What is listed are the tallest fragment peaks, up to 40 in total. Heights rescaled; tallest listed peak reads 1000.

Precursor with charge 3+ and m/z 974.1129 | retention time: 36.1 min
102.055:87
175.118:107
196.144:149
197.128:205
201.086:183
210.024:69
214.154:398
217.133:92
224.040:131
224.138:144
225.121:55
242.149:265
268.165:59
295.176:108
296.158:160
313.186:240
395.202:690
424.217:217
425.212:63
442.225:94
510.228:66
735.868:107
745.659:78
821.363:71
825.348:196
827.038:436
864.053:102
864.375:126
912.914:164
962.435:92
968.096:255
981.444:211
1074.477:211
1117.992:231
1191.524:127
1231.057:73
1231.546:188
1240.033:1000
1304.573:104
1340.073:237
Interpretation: QLAEPFSGEHGQTLNTNRDWEDGYR
How sure: 99%
Modifications: none | Mass error: -0.1 ppm | Share of listed intensity explained: 77% | Bonds covered: 12 of 24 | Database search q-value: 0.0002 | Observed mass: 2919.317 Da | Order taken from the database: Q1-L2, G8-E9, H10-N17, R18-D19, W20-E21, G23-Y24
Fragment assignments: 102.055 immonium E | 175.118 y1 | 201.086 int AE | 214.154 a2 | 224.138 b2-H2O | 225.121 b2-NH3 | 242.149 b2 | 295.176 b3-H2O | 296.158 b3-NH3 | 313.186 b3 | 395.202 y3 | 424.217 b4-H2O | 442.225 b4 | 510.228 y4 | 825.348 y6 | 912.914 b17(2+) | 968.096 p-H2O(3+) | 981.444 y16(2+) | 1074.477 y18(2+) | 1117.992 y19(2+) | 1191.524 y20(2+) | 1231.057 y21-H2O(2+) | 1231.546 y21-NH3(2+) | 1240.033 y21(2+) | 1304.573 y22(2+) | 1340.073 y23(2+)

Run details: Proteins were proteolysed with trypsin. Mass spectrometer: Q Exactive HF.